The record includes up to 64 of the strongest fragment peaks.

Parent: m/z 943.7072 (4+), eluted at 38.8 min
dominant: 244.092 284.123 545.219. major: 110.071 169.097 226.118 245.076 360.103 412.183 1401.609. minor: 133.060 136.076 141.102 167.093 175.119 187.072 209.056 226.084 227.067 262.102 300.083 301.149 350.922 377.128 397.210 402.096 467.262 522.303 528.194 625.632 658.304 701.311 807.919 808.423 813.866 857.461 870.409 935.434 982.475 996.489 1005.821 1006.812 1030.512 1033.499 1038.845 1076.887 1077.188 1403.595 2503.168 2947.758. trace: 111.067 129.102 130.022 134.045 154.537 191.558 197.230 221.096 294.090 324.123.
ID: YNSC(+57.02)RPNMALGHPQLQQVTSPSRPSHAVIPADQD
Probability correct: 90%
Elemental formula: C159H251N51O52S2 | Calculated monoisotopic mass: 3770.8006 Da | Precursor error: -0.2 ppm | Matched intensity: 71% | Cleavages seen: 9 of 33 | Measured neutral mass: 3770.800 Da
Ion assignments: 110.071 immonium H | 134.045 y1 | 136.076 immonium Y | 141.102 PA-CO internal | 169.097 PA internal | 187.072 AD internal | 226.118 PQ internal | 244.092 y2-H2O | 245.076 y2-NH3 | 262.102 y2 | 284.123 PAD internal | 360.103 y3-NH3 | 377.128 y3 | 397.210 IPAD internal | 412.183 PADQ internal | 467.262 PQLQ internal | 528.194 y5-NH3 | 545.219 y5 | 658.304 y6 | 701.311 b12 2+ | 813.866 b14 2+ | 870.409 b15 2+ | 1005.821 b27 3+ | 1038.845 b28 3+ | 1401.609 b12

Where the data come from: organism=Homo sapiens. Proteolysis was carried out with trypsin. Measured on Q Exactive (HCD).